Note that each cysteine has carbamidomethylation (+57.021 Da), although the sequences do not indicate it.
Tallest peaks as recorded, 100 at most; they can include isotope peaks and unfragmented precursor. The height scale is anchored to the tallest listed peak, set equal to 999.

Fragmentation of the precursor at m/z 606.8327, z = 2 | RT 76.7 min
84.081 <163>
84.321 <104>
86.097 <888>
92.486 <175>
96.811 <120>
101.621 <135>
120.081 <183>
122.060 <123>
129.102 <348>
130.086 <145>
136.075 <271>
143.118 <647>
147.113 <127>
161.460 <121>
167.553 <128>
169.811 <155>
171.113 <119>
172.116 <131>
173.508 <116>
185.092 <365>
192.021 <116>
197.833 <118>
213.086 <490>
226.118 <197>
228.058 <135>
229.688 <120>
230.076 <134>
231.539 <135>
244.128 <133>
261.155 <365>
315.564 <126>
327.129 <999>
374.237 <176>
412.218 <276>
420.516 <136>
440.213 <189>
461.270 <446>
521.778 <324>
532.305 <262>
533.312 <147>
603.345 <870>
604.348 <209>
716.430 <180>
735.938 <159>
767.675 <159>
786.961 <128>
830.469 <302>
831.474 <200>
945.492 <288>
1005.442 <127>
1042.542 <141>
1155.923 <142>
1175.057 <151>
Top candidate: GLPDNIAASLNK
How sure: high
Also possible: none close
Mods: none | Chemical formula: C52H89N15O18 | Theoretical neutral mass: 1211.6510 Da | Error: -0.1 ppm | Bonds covered: 10 of 11 | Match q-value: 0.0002 | Protein: UTP--glucose-1-phosphate uridylyltransferase (UGP2, A0A671WT44) | Residues: 94-105 | Neutral mass: 1211.651 Da | Stretches of unproven order: G1-L2
Marked peaks: 84.081 is imm. K-NH3, 86.097 is imm. L/I, 129.102 is y1-H2O, 130.086 is y1-NH3, 143.118 is a2, 147.113 is y1, 171.113 is b2, 185.092 is internal PD-CO, 213.086 is internal PD, 230.076 is internal DN, 244.128 is y2-NH3, 261.155 is y2, 327.129 is internal PDN, 374.237 is y3, 440.213 is internal LPDN, 461.270 is y4, 521.778 is y10++, 532.305 is y5, 533.312 is y5 M+1, 603.345 is y6, 604.348 is y6 M+1, 716.430 is y7, 830.469 is y8, 831.474 is y8 M+1, 945.492 is y9, 1042.542 is y10

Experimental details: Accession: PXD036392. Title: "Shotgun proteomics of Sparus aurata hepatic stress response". Organism: Sparus aurata. Sample conditions: material: liver; trial: net handling; time: 45 days. The enzyme used for digestion was trypsin. Note that the instrument was Q Exactive.